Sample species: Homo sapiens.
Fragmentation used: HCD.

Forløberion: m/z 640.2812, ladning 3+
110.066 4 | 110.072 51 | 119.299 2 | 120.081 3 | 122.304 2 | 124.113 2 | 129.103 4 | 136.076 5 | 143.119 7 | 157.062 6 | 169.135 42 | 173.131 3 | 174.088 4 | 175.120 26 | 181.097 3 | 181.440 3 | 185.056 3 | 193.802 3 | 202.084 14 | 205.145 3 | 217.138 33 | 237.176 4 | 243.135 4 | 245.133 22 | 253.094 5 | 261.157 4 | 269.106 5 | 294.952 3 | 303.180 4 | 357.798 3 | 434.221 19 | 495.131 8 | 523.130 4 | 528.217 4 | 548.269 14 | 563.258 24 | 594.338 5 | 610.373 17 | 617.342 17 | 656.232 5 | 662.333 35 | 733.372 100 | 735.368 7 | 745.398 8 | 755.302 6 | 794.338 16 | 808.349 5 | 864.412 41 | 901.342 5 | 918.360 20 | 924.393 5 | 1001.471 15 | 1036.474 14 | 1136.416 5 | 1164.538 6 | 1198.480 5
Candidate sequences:
- NSSDHDVYHMAVEMQR, confident
Modifications: none
Formula: C78H119N25O28S2
Monoisotopic mass: 1917.8098 Da
Precursor mass error: +6.2 ppm
Explained intensity: 54%
Bond coverage: 10 of 15
Protein: Bromodomain-containing protein 8 (BRD8, Q9H0E9)
Taxon: Homo sapiens
Measured neutral mass: 1917.822 Da
Interpreted peaks:
| m/z | ion |
|---|---|
| 110.072 | immonium H |
| 136.076 | immonium Y |
| 174.088 | a2 |
| 175.120 | y1 |
| 185.056 | b2-NH3 |
| 202.084 | b2 |
| 253.094 | int. DH |
| 269.106 | int. HM |
| 303.180 | y2 |
| 434.221 | y3 |
| 528.217 | b9++ |
| 656.232 | b6 |
| 662.333 | y5 |
| 733.372 | y6 |
| 755.302 | b7 |
| 864.412 | y7 |
| 901.342 | b8-NH3 |
| 918.360 | b8 |
| 1001.471 | y8 |
| 1164.538 | y9 |